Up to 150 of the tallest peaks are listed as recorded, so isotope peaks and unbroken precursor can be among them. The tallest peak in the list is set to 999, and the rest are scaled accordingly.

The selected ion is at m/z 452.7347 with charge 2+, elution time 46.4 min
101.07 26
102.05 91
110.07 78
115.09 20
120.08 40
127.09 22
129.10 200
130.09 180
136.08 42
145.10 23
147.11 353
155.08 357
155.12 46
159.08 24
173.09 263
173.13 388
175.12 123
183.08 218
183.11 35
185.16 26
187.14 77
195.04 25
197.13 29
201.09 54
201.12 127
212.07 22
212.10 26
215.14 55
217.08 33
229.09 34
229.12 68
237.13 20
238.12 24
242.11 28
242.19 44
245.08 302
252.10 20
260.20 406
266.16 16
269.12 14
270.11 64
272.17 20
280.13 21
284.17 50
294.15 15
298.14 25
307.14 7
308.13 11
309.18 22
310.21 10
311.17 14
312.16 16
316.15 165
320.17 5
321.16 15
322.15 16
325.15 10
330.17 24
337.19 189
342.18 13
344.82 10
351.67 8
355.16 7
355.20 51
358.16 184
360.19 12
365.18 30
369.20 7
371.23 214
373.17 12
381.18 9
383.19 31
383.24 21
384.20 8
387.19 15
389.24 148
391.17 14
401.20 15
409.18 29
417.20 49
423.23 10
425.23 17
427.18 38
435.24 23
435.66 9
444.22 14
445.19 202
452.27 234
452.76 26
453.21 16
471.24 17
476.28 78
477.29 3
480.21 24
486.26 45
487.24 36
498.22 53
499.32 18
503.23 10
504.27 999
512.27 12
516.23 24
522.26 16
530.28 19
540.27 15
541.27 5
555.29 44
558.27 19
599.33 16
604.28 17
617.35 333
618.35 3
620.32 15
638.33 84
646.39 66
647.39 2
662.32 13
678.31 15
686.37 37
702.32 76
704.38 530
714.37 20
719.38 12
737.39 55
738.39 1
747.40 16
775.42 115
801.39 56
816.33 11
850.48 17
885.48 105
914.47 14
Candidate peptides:
1) EASLDEIK [very high]
Monoisotopic mass: 903.4549 Da
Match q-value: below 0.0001
Order not shown by the fragments: none
Ion assignments: 102.05: a1, 129.10: y1-H2O, 130.09: y1-NH3, 147.11: y1, 159.08: internal AS, 173.09: a2, 173.13: internal SL-CO, 183.08: b2-H2O, 183.11: internal SL-H2O, 201.09: b2, 201.12: internal SL, 217.08: internal DE-CO, 229.12: internal LD, 242.19: y2-H2O, 245.08: internal DE, 260.20: y2, 270.11: b3-H2O, 298.14: internal SLD-H2O, 309.18: y5++, 316.15: internal SLD, 358.16: internal LDE, 371.23: y3-H2O, 383.19: b4-H2O, 387.19: internal ASLD, 389.24: y3, 401.20: b4, 444.22: prec-NH3++, 445.19: internal SLDE, 471.24: internal LDEI, 486.26: y4-H2O, 487.24: y4-NH3, 498.22: b5-H2O, 504.27: y4, 516.23: b5, 617.35: y5, 618.35: y5 isotope, 686.37: y6-H2O, 704.38: y6, 775.42: y7

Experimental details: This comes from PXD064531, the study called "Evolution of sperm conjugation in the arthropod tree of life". Conditions of this sample: organism: Cuerna striata; material: spermatostyles (pooled from several males); extract: SDS-PAGE gel slice, in-gel tryptic digest; fraction: gel slice 3. Enzyme: trypsin. Acquired on Orbitrap Fusion Lumos.